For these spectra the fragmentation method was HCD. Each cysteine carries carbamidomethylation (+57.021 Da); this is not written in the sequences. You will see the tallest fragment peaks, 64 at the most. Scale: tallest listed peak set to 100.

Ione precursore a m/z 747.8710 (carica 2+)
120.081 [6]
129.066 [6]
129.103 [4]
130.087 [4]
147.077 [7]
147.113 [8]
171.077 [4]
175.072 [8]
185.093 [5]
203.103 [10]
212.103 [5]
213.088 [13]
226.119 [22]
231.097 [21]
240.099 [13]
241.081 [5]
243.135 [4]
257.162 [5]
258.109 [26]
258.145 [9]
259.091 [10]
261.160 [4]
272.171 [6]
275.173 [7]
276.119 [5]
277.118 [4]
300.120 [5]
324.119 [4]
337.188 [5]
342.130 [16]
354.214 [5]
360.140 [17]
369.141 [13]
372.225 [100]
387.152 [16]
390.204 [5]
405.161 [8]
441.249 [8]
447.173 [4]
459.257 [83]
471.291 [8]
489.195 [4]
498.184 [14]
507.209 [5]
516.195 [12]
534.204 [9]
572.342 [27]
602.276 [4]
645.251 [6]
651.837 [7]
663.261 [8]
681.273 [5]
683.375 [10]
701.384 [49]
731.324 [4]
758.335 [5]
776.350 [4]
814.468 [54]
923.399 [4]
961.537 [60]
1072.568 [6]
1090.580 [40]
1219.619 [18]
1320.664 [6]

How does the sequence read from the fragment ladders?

The precursor appears at m/z 747.8710 with charge 2+; its neutral mass is 1493.727 Da.

In the y series, reading runs from the C-terminus and begins at water plus a proton (19.018):
y1 147.113: +128.095 = K
y2 275.173: +128.060 = Q
y3 372.225: +97.052 = P
y4 459.257: +87.032 = S
y5 572.342: +113.085 = L/I
y6 701.384: +129.042 = E
y7 814.468: +113.084 = L/I
y8 961.537: +147.069 = F
y9 1090.580: +129.043 = E
y10 1219.619: +129.039 = E
y11 1320.664: +101.045 = T
Gap between the last y ion and the whole peptide (MH+): 174.07 = perhaps S + S

b ions: N-terminus first, starting mass one proton (1.007):
b2 175.072: +174.065 = perhaps S + S
b3 276.119: +101.047 = T
b4 405.161: +129.042 = E
b5 534.204: +129.043 = E
b6 681.273: +147.069 = F
b8 923.399: +242.126 = possibly E + L/I, or K + N

Result: {174.065}TEEFLELSPQK, incomplete where a mass is shown. L stands for leucine or isoleucine, which have the same mass.

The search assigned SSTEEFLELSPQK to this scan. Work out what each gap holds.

The gap of 174.065 is SS, calculated 174.064.
Whole peptide: calculated 1493.725 Da, measured 1493.727.

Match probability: 99%
Assignments: Imm-F at 120.081, y1-H2O at 129.103, y1-NH3 at 130.087, a2 at 147.077, y1 at 147.113, b2 at 175.072, int. SP at 185.093, int. TE-CO at 203.103, int. TE-H2O at 213.088, int. PQ at 226.119, int. TE at 231.097, int. EE-H2O at 241.081, int. LE at 243.135, y2-H2O at 257.162, b3-H2O at 258.109, y2-NH3 at 258.145, int. EE at 259.091, int. FL at 261.160, y2 at 275.173, b3 at 276.119, int. EF at 277.118, int. TEE-H2O at 342.130, y3-H2O at 354.214, int. TEE at 360.140, y3 at 372.225, b4-H2O at 387.152, int. EFL at 390.204, b4 at 405.161, y4-H2O at 441.249, int. STEE at 447.173, y4 at 459.257, int. TEEF at 507.209, b5-H2O at 516.195, b5 at 534.204, y5 at 572.342, y11-H2O(2+) at 651.837, b6-H2O at 663.261, b6 at 681.273, y6-H2O at 683.375, y6 at 701.384, b7-H2O at 776.350, y7 at 814.468, b8 at 923.399, y8 at 961.537, y9-H2O at 1072.568, y9 at 1090.580, y10 at 1219.619, y11 at 1320.664